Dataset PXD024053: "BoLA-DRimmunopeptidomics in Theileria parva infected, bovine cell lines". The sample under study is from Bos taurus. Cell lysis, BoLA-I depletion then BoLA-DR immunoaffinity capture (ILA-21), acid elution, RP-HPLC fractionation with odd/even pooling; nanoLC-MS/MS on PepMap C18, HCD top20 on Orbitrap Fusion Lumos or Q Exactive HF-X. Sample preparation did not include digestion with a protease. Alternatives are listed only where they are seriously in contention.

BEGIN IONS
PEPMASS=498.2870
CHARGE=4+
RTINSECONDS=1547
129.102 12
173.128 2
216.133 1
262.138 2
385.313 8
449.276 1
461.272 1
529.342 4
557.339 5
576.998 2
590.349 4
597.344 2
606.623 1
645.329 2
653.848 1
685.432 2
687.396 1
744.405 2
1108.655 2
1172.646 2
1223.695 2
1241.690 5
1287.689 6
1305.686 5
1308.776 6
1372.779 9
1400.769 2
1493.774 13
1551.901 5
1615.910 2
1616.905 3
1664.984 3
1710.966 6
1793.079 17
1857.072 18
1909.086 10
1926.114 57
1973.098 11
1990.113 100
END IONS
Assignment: SLRSLKM[Oxidation]QRNGISKLKD
Certainty: 99%
Alternative assignments: none
PTMs: oxidation on M7; Calculated mass: 1989.1153 Da; Intensity explained: 61%; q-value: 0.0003; Protein: Leucine-rich repeats and immunoglobulin-like domains protein 2 (LRIG2, E1BIT3); Location: 252-268
Peak labels: 173.13 is a2+ | 262.14 is y2+ | 529.34 is a5+ | 557.34 is b5+ | 577.00 is b15+++ | 590.35 is y5+ | 597.34 is y15+++ | 685.43 is b6+ | 744.41 is b13++ | 1223.70 is b11-CH4SO+ | 1241.69 is y11-CH4SO+ | 1287.69 is b11+ | 1305.69 is y11+ | 1372.78 is a12+ | 1400.77 is b12+ | 1551.90 is b14-CH4SO+ | 1615.91 is b14+ | 1616.91 is b14+ M+1 | 1664.98 is b15-CH4SO+ | 1710.97 is b15-H2O+ | 1793.08 is b16-CH4SO+ | 1857.07 is b16+ | 1990.11 is prec+